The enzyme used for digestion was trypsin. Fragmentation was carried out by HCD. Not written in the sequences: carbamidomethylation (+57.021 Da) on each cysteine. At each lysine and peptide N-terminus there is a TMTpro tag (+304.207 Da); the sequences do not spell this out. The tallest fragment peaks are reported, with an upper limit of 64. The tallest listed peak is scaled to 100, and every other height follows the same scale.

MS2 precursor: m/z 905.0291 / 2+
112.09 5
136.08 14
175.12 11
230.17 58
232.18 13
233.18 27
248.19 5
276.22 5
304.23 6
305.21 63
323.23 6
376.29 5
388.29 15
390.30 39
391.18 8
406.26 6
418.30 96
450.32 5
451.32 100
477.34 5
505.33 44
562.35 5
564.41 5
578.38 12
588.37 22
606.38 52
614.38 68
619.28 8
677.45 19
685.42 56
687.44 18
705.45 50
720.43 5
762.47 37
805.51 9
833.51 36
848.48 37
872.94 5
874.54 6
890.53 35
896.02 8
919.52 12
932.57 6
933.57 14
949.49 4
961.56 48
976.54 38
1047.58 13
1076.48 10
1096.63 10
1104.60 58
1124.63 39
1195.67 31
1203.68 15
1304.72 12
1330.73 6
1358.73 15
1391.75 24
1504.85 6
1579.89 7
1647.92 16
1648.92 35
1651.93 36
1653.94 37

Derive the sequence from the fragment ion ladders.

Precursor at m/z 905.0291 and 2+, hence neutral mass 1808.044 Da.

From the C-terminus, the y series, with water plus one proton (19.018) as its origin:
y1 451.32: +432.30 = K(+304.21)
y2 614.38: +163.06 = Y
y3 685.42: +71.04 = A
y4 848.48: +163.06 = Y
y5 919.52: +71.04 = A
y6 976.54: +57.02 = G
y7 1047.58: +71.04 = A
y8 1104.60: +57.02 = G
y9 1203.68: +99.08 = V
y10 1304.72: +101.04 = T
y11 1391.75: +87.03 = S
Delta mass, final y ion to intact peptide (MH+): 417.30 = L/I with the terminal +304.21

We read the b series from the N-terminus, starting from a proton (1.007):
b1 418.30: +417.29 = L/I with the terminal +304.21
b2 505.33: +87.03 = S
b3 606.38: +101.05 = T
b4 705.45: +99.07 = V
b5 762.47: +57.02 = G
b6 833.51: +71.04 = A
b7 890.53: +57.02 = G
b8 961.56: +71.03 = A
b9 1124.63: +163.07 = Y
b10 1195.67: +71.04 = A
b11 1358.73: +163.06 = Y
What is left from the last b ion to MH+ less water: 432.31 = K(+304.21)

The peptide matched here is LSTVGAGAYAYK; its mass is calculated as 1808.033 Da. These steps cannot tell L from I.

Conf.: almost certain, 99%
Peak annotations:
451.32 → y1
614.38 → y2
685.42 → y3
848.48 → y4
919.52 → y5
976.54 → y6
1047.58 → y7
1104.60 → y8
1203.68 → y9
1304.72 → y10
1391.75 → y11
418.30 → b1
505.33 → b2
606.38 → b3
705.45 → b4
762.47 → b5
833.51 → b6
890.53 → b7
961.56 → b8
1124.63 → b9
1195.67 → b10
1358.73 → b11
588.37 → b3-H2O
687.44 → b4-H2O
390.30 → a1
477.34 → a2
578.38 → a3
677.45 → a4
805.51 → a6
933.57 → a8
1096.63 → a9
1330.73 → a11
896.02 → parent-H2O^2
136.08 → imm(Y)
305.21 → intact tag